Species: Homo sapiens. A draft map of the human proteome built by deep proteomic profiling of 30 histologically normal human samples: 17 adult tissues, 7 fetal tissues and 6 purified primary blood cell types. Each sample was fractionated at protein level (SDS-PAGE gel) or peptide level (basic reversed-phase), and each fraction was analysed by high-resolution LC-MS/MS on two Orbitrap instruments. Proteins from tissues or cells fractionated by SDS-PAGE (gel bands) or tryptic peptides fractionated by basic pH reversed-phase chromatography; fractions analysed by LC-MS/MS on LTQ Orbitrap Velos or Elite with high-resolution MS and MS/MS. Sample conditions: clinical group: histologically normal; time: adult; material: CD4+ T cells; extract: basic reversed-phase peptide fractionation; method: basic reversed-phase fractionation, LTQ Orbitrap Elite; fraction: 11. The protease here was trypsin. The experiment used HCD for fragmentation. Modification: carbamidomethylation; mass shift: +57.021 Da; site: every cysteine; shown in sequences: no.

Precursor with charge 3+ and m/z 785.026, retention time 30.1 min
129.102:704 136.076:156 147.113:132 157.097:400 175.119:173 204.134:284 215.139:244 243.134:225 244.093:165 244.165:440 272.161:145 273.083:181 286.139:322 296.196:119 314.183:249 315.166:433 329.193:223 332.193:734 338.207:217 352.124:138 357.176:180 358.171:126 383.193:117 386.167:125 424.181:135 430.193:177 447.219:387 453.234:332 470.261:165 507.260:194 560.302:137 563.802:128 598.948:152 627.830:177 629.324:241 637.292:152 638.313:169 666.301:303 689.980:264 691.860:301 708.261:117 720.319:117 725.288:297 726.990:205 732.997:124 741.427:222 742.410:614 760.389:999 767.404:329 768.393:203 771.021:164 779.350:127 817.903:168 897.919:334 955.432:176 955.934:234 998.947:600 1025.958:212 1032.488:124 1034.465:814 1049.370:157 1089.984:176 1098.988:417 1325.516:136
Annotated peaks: 129.102 is a1, 157.097 is b1, 175.119 is y1, 286.139 is b2, 329.193 is y3, 357.176 is b3, 563.802 is y10++, 627.830 is y11++, 666.301 is y17+++, 689.980 is y18+++, 691.860 is y12++, 732.997 is y19+++, 760.389 is y13++, 779.350 is prec-NH3+++, 817.903 is y14++, 897.919 is y15++, 955.432 is y16++, 955.934 is y16++ 13C, 998.947 is y17++, 1025.958 is y18-NH3++, 1034.465 is y18++, 1089.984 is b19++, 1098.988 is y19++
Plausible peptides:
#1 [Carbamyl]-LEASDCDHQQNSPTLERPGR, very strong, 99%
PTMs: carbamylation on the N-terminus; Formula: C93H149N33O37S; Intensity explained: 45%; Bond coverage: 12 of 19; Neutral mass: 2352.056 Da; Order not shown by the fragments: N11-R17, P18-G19